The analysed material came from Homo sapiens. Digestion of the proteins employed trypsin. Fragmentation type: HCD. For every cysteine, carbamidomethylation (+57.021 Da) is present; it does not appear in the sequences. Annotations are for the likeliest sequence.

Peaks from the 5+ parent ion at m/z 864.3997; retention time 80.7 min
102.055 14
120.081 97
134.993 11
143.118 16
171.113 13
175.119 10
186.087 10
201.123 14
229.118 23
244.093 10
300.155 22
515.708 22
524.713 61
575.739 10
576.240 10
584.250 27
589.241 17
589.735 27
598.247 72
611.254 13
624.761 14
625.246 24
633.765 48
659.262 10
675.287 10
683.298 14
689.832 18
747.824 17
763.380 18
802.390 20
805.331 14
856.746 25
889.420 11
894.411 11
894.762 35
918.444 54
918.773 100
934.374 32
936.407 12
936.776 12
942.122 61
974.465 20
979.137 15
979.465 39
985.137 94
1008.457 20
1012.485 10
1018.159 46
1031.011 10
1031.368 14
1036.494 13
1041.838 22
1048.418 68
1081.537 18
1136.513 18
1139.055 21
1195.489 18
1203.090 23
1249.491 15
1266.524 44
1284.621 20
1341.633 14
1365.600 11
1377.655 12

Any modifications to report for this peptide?
No modification to report.

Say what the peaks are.
y23^3 13C = 918.773, imm. F = 120.081, y25^3 = 985.137, b9^2 = 598.247, b8 = 1048.418, y24^3 = 942.122, b8^2 = 524.713, y23^3 = 918.444, b10^2 = 633.765, y26^3 = 1018.159, b10 = 1266.524, y22^3 = 894.762, b7 = 934.374, b9-17^2 = 589.735, y21^3 = 856.746, b10-17^2 = 625.246, VE internal = 229.118, y20^2 = 1203.090, b8-18^2 = 515.708, AVE internal = 300.155, y27^3 = 1041.838, y19^2 = 1139.055, y21^2 = 1284.621, y8 = 1008.457, y16^2 = 974.465, y20^3 = 802.390, y18^2 = 1081.537, y11^2 = 689.832, y9 = 1136.513, b9 = 1195.489, y6 = 763.380, b9-18^2 = 589.241, b12^2 = 747.824, AV-28 internal = 143.118, b10-17 = 1249.491, b11^2 = 683.298, VE-28 internal = 201.123, b6 = 805.331, b10-18^2 = 624.761, imm. E = 102.055, y22^2 = 1341.633, AV internal = 171.113, b11 = 1365.600, y7 = 894.411, b5-17 = 659.262, y17^2 = 1031.011, EN internal = 244.093, y1 = 175.119, AN internal = 186.087

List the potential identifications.
QMREMEENFAVEAANYQDTIGRLQDEIQNMKEEMAR, very high

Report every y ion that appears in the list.
y1, y6, y7, y8, y9, y11, y16, y17, y18, y19, y20, y21, y22, y23, y24, y25, y26 and y27.

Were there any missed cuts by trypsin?
Cleavage was missed after R3, R22 and K31, for a total of 3.

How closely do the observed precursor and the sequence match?
The calculated m/z comes out at 864.3985, for an error of +1.4 ppm.

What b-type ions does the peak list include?
b6, b7, b8, b9, b10, b11 and b12.